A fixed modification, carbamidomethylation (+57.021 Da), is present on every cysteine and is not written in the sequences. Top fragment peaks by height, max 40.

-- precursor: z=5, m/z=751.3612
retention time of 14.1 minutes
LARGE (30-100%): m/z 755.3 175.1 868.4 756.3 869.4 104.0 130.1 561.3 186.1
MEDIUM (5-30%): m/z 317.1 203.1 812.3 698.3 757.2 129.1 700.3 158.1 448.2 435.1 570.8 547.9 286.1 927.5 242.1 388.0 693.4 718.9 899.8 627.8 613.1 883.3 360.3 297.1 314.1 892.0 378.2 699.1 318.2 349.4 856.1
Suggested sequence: MANAGAICCHLSEDKQLACGEGVADLIIGHLCIR
Est. probability: 90%
Calculated monoisotopic mass: 3751.7725 Da; Precursor error: -0.8 ppm; Bonds covered: 13 of 33; Precursor neutral mass: 3751.770 Da; Stretches of unproven order: M1-A2, G5-L17, C19-E21, G22-D25, C32-I33
Assignments:
immonium M	104.0
y1-NH3	158.1
y1	175.1
b2	203.1
b3	317.1
y6++	378.2
b4	388.0
y3	448.2
y9++	547.9
y4	561.3
y5	698.3
y5 isotope	699.1
y13++	718.9
y6	755.3
y6 isotope	756.3
y7	868.4
y7 isotope	869.4
y16++	892.0
y17++	927.5

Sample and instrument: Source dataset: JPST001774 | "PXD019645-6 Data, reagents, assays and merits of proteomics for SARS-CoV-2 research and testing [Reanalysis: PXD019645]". The protease used was trypsin. MS/MS acquired on Orbitrap Fusion Lumos. The fragment scans are low resolution (about ±0.5 m/z).